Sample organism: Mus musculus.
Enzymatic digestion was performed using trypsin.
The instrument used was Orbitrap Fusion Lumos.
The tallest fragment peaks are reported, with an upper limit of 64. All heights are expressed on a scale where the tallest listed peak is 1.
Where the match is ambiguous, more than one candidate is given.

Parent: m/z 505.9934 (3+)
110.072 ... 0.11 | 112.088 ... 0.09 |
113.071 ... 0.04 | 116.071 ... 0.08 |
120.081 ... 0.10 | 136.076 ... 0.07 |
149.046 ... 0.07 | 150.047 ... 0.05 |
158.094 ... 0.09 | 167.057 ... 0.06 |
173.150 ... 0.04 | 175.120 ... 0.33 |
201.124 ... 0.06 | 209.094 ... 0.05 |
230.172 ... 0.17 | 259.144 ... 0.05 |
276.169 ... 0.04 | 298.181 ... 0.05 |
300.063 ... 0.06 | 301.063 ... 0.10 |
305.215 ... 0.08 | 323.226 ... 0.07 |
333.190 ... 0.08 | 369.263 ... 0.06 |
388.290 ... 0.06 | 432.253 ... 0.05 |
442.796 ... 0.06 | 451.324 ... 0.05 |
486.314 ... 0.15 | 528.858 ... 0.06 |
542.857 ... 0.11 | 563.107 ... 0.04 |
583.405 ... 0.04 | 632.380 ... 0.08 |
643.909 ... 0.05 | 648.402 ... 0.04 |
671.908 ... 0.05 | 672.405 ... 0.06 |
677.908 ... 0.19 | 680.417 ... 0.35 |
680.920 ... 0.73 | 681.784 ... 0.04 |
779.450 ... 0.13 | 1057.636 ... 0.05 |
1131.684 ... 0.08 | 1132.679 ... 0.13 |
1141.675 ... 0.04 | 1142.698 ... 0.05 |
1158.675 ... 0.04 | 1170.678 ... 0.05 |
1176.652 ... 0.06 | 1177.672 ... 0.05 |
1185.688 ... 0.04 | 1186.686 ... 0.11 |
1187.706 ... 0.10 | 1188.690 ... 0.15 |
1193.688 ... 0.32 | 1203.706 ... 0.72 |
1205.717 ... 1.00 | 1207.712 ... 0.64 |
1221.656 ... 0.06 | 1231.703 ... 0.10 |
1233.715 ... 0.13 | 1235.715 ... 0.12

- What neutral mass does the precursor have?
  1514.958 Da [(m/z − 1.00728) × 3].

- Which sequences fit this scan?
  [+304.2071]-K[+304.2071]FSIVGTR
Conf.: 90%
Other contenders: n/a

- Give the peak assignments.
  112.088 (imm R-NH3), 120.081 (imm F), 158.094 (y1-NH3), 175.120 (y1), 259.144 (y2-NH3), 276.169 (y2), 305.215 (tag ion), 333.190 (y3), 369.263 (b1++), 432.253 (y4), 442.796 (b2++), 486.314 (b3++), 542.857 (b4++), 632.380 (y6), 779.450 (y7)

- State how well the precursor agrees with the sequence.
  Theoretical m/z = 505.9883, thus error = +10.1 ppm.

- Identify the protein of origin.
  Tropomodulin-1 (Tmod1, P49813), residues 228 to 235.